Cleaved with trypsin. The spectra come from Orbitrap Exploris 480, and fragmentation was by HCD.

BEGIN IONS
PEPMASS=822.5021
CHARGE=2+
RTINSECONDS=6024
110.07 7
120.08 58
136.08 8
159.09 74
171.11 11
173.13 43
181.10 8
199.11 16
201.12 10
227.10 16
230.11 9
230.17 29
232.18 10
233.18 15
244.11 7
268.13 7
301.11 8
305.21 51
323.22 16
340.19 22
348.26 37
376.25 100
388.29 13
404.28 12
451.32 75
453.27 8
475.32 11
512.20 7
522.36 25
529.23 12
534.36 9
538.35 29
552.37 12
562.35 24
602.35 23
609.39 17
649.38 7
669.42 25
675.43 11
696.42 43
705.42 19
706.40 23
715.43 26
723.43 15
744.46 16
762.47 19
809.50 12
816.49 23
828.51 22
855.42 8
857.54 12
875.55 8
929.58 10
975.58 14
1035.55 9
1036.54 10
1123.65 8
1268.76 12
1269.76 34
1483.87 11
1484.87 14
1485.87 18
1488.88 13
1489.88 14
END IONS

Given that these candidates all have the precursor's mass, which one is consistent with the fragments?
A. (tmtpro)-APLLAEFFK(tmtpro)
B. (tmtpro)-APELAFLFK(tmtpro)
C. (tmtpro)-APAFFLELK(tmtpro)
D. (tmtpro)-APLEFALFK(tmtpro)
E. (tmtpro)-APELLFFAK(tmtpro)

(tmtpro)-APELLFFAK(tmtpro), choice E. Matched b and y fragment ions: 3 for A, 6 for B, 3 for C, 5 for D and 11 for E.

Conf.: confident
What each peak is:
mz,ion
376.25,b1
451.32,y1
120.08,imm F
305.21,tag ion
348.26,a1
715.43,b4
669.42,y3
522.36,y2
602.35,b3
816.49,y4
828.51,b5
340.19,int(PEL)
975.58,b6
1268.76,y8
929.58,y5
453.27,int(PELL)